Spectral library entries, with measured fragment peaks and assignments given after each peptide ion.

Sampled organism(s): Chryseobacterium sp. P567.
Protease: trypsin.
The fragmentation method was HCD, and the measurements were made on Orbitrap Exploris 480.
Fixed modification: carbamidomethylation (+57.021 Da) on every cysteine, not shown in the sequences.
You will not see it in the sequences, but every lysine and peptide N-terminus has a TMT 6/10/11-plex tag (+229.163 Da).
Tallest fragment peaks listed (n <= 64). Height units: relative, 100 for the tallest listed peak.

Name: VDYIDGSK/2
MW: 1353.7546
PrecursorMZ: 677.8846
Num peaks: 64
110.071 5
136.075 5 Imm-Y
158.129 2
173.149 4
175.156 5
176.160 6
186.153 2
187.071 2
188.159 6
189.069 2
196.144 2
197.128 3
202.077 11
214.155 6
230.170 98 cleaved tag
251.102 2
274.104 3
301.243 29 a1
302.153 2
329.238 33 b1
346.265 3
372.280 4
376.276 25 y1
444.265 91 b2
463.308 8 y2
475.343 4
520.329 100 y3
579.333 9 a3
588.427 2
591.318 4
607.328 36 b3
618.328 2 y4-NH3
635.355 37 y4
650.341 3
659.876 2
668.879 13 p-H2O^2
675.461 3
692.418 7 a4
720.412 18 b4
737.436 3
748.439 19 y5
754.377 3
763.455 2
835.438 74 b5
839.524 3
840.526 3
869.406 2
892.460 8 b6
893.485 3 y6-H2O
911.502 47 y6
951.495 4 a7
979.492 7 b7
997.501 11
1009.508 2 y7-NH3
1026.527 40 y7
1112.612 2
1113.620 4
1125.598 16
1178.629 3
1179.620 9
1182.625 6
1196.636 34
1197.635 85
1200.641 32
Chance of being right: 99%

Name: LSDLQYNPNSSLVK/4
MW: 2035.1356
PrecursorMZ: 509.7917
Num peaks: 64
110.071 2
120.081 4
136.076 48 Imm-Y
167.081 6
173.128 3
184.108 6 internal NP-CO
185.165 3
187.145 2
195.076 4
202.077 17
212.103 23 internal NP
230.170 13 cleaved tag
233.092 4
238.176 4 y2^2
247.107 3
278.113 8 internal YN
281.124 10 internal PNS-H2O
292.092 2
299.135 10 internal PNS
315.259 2 a1
323.136 2
329.702 2
333.119 4
341.145 3
343.255 7 b1
350.146 8
351.128 4
368.156 6
375.272 4
376.276 98 y1
386.166 3 internal PNSS
389.144 3
412.275 2 b2-H2O
430.286 4 b2
473.328 5
474.340 3
475.344 80 y2
478.291 4 y7-H2O^2
481.242 2
487.298 6 y7^2
489.360 3
544.312 4
545.313 100 b3
580.809 3
588.427 19 y3
630.398 2 a4
658.397 32 b4
675.421 4
675.459 7 y4
758.460 5 a5
762.492 10 y5
785.451 2
786.454 38 b5
804.444 2
848.473 3
876.534 5 y6
878.480 2
906.475 5
921.521 3 a6
949.518 12 b6
973.586 4 y7
1035.568 2 a7
1046.534 4 b7-NH3
1063.560 20 b7
Chance of being right: 99%

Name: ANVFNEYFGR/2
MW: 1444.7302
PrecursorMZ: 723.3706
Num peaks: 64
110.071 6
112.087 12 Imm-R-NH3
115.086 7
116.070 6
120.081 50 Imm-F
136.075 49 Imm-Y
143.181 4
155.081 4
158.092 21 y1-NH3
172.108 5
175.119 40 y1
175.156 4
176.159 4
186.153 5
188.160 9
202.078 23
215.114 18 y2-NH3
230.170 83 cleaved tag
232.140 11 y2
244.093 10 internal NE
262.118 6 internal FN
273.212 24 a1
283.144 6
301.207 29 b1
331.196 5
362.182 17 y3-NH3
376.275 14
379.208 11 y3
387.255 6 a2
388.216 4
391.161 6 internal FNE
407.156 4 internal NEY
415.250 36 b2
452.739 9
486.323 25 a3
514.318 45 b3
525.244 6 y4-NH3
542.272 40 y4
633.391 6 a4
661.386 35 b4
671.314 7 y5
714.367 7 p-H2O^2
714.858 24 p-NH3^2
747.432 6 a5
768.330 6 y6-NH3
775.429 36 b5
785.356 12 y6
876.475 18 a6
904.470 75 b6
932.424 33 y7
1031.492 17 y8
1039.541 10 a7
1041.480 5
1067.533 30 b7
1128.505 7 y9-NH3
1145.536 35 y9
1214.599 7 b8
1216.570 28
1270.585 7
1271.594 15
1273.592 8
1287.606 42
1288.608 100
1291.616 56
Chance of being right: 99%

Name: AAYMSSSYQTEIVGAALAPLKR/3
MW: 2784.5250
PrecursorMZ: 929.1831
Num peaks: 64
136.076 75 Imm-Y
175.119 20 y1
202.078 13
212.103 18 internal QT-H2O
213.087 6 internal TE-H2O
230.113 7 internal QT
230.170 32 cleaved tag
231.097 13 internal TE
273.212 8 a1
292.129 15 internal YQ
301.207 19 b1
344.181 6 internal TEI
371.760 12 y4^2
372.242 24 b2
375.166 7
377.194 7
407.278 7 y5^2
446.215 16
455.220 14
463.820 6 y6^2
499.339 8 y7^2
534.857 6 y8^2
535.308 32 b3
536.752 20
563.368 15 y9^2
609.785 6
612.903 22 y10^2
651.305 39
660.310 27
666.347 37 b4
669.445 11 y11^2
715.826 24
724.831 6
725.485 18 y4-NH3
742.513 37 y4
753.380 24 b5
784.489 8 y13^2
796.522 6 y5-NH3
813.549 33 y5
822.399 10 b6-H2O
830.480 11
840.411 26 b6
909.432 33 b7-H2O
923.510 10 p-NH3^3
926.633 29 y6
927.443 60 b7
997.670 31 y7
1062.513 6 a8
1068.707 22 y8
1072.496 16 b8-H2O
1090.506 38 b8
1108.701 11 y9-NH3
1125.729 100 y9
1208.149 7
1218.565 24 b9
1224.798 61 y10
1315.206 13
1315.709 30
1319.610 7 b10
1337.882 19 y11
1448.656 22 b11
1466.923 10 y12
1561.740 6 b12
1567.970 12 y13
Chance of being right: 99%

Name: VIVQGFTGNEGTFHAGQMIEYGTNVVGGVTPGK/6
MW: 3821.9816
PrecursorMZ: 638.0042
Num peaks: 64
110.071 6 Imm-H
120.081 64 Imm-F
136.076 43 Imm-Y
157.097 3 internal VG
159.076 3 internal TG
177.102 7
186.124 7 internal NV-CO
201.123 4 internal VT
202.078 5
214.119 9 internal NV
216.098 5 internal TN
230.170 11 cleaved tag
243.134 5 internal IE
249.123 3 internal FT
255.109 5 internal TGN-H2O
265.678 79 y3^2
273.119 5 internal TGN
285.192 4
297.156 4 internal TNV-H2O
301.244 3 a1
313.187 3 internal NVV
315.166 8 internal TNV
316.202 10 y4^2
329.238 13 b1
335.228 5
363.739 7
372.188 4 internal GTNV
376.275 24 y1
418.172 3
425.236 3
433.297 56 y2
442.322 39 b2
481.779 5
487.797 6
489.359 9
530.350 100 y3
541.391 40 b3
546.300 4
558.417 5
631.397 19 y4
652.339 3
652.423 14 b4-NH3
652.670 5
669.449 19 b4
686.402 6
699.318 3
726.470 38 b5
751.491 3
787.486 3 y6
844.508 12 y7
845.525 5
849.466 13
873.538 10 b6
943.577 4 y8
962.549 3
974.589 3 b7
978.002 3 b17-H2O^2
978.498 5 b17-NH3^2
987.009 11 b17^2
1044.019 4 b18-NH3^2
1052.527 6 b18^2
1072.486 3
1162.630 3
1173.593 6 b20^2
Chance of being right: 99%

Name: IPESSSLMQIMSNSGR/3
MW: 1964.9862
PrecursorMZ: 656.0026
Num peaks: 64
110.071 3
120.081 5
136.076 3
158.092 2 y1-NH3
159.092 2
169.134 1
173.150 1
175.119 3 y1
175.156 2
176.160 2
197.129 1
202.077 10
214.155 1
217.137 2
227.103 4 internal PE
230.170 27 cleaved tag
248.181 1
260.106 4 internal MQ
270.145 1
286.140 3
306.160 1
314.134 9 internal PES
315.259 25 a1
328.694 1
343.254 100 b1
376.275 5
397.716 4
406.721 2
430.287 1
433.215 2 y4
437.713 2 y8-H2O^2
440.306 2 b2
442.323 2
457.724 1
463.264 1
520.248 8 y5
541.354 7 a3
543.332 3
569.349 68 b3
607.295 2
612.393 4
626.370 4
628.386 55
638.370 8 b4-H2O
651.287 17 y6
721.335 4
725.404 3 b5-H2O
743.414 2 b5
748.342 3
764.371 13 y7
802.449 1 a6
812.434 11 b6-H2O
830.444 12 b6
861.423 1
875.401 3 y8-NH3
892.428 8 y8
915.536 2 a7
925.522 2 b7-H2O
943.529 10 b7
968.549 1
1023.468 4 y9
1074.569 4 b8
1153.670 2
1202.628 1 b9
Chance of being right: 99%